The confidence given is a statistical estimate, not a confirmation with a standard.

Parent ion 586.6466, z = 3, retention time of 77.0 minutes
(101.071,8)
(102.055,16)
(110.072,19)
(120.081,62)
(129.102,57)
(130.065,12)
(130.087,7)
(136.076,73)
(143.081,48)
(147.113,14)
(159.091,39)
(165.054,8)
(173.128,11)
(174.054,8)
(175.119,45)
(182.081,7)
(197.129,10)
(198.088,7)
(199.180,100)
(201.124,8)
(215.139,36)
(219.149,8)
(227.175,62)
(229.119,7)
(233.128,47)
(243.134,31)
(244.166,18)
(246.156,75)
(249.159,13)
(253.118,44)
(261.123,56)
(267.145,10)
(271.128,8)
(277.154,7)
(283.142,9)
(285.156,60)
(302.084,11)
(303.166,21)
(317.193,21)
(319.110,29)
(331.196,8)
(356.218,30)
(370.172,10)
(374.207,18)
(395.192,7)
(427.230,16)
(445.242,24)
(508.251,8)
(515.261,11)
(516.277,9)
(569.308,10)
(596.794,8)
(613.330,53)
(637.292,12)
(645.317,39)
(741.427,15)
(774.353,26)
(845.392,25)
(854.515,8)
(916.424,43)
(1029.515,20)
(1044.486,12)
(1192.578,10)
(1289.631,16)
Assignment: LLEIPYIAAHEFDAR (0.99)
Molecular formula: C82H124N20O23
Calculated monoisotopic mass: 1756.9148 Da
Error: +1.8 ppm
Intensity explained: 63%
Bond coverage: 12 of 14
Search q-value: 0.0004
Source protein: Eukaryotic translation initiation factor 3 subunit C (eIF3c, A1ZAX1)
Protein positions: 658-672
Precursor neutral mass: 1756.918 Da
Cleavage: one end was not made by the enzyme
Stretches of unproven order: F12-D13
What each peak is: y1 175.119 | y2 246.156 | y4 508.251 | y5 637.292 | y6 774.353 | y7 845.392 | y8 916.424 | y9 1029.515 | y9++ 515.261 | y10 1192.578 | y10++ 596.794 | y11 1289.631 | y11++ 645.317 | b2 227.175 | b3 356.218 | a2 199.180 | int(AA) 143.081 | int(LE-CO) 215.139 | int(PY-CO) 233.128 | int(LE) 243.134 | int(YI-CO) 249.159 | int(PY) 261.123 | int(YI) 277.154 | int(IPY) 374.207 | int(PYIA) 445.242 | imm E 102.055 | imm H 110.072 | imm F 120.081 | imm Y 136.076

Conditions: In terms of species, the sample is from Drosophila melanogaster. The enzyme used for digestion was trypsin. Spectra from Q Exactive, fragmentation method HCD.